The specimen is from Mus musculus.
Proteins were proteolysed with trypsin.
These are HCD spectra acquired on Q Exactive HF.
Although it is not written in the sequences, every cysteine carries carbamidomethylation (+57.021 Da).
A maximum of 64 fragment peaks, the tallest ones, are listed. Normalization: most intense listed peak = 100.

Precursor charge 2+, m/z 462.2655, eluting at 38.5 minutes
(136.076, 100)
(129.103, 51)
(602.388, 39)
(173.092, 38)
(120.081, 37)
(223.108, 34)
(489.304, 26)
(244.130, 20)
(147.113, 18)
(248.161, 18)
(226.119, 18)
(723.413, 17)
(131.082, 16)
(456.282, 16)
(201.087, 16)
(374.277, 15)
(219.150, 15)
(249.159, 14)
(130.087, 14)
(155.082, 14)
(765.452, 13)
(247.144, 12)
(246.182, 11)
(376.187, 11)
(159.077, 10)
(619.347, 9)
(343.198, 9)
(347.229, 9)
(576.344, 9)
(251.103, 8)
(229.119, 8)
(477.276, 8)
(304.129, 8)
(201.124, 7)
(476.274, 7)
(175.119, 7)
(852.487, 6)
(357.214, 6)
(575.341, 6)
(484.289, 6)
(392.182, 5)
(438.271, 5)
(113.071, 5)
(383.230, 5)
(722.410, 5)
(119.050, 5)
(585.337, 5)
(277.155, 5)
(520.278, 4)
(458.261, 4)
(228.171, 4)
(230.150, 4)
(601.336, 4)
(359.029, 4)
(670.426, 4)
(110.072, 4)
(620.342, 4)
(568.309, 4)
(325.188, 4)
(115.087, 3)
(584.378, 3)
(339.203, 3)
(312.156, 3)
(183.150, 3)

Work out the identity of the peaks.
147.113 is y1 +K, 246.182 is y2 +V, 374.277 is y3 +K, 489.304 is y4 +D, 602.388 is y5 +L, 765.452 is y6 +Y, 383.230 is y6(2+), 852.487 is y7 +S, 159.077 is b2 +AS, 129.103 is y1-H2O, 130.087 is y1-NH3, 228.171 is y2-H2O, 584.378 is y5-H2O, 304.129 is b3-H2O, 131.082 is a2, 343.198 is internal DKV, 357.214 is internal LDK, 392.182 is internal YLD, 456.282 is internal LDKV, 520.278 is internal YLDK, 136.076 is Imm-Y

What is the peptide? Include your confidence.
ASYLDKVK, probability 99%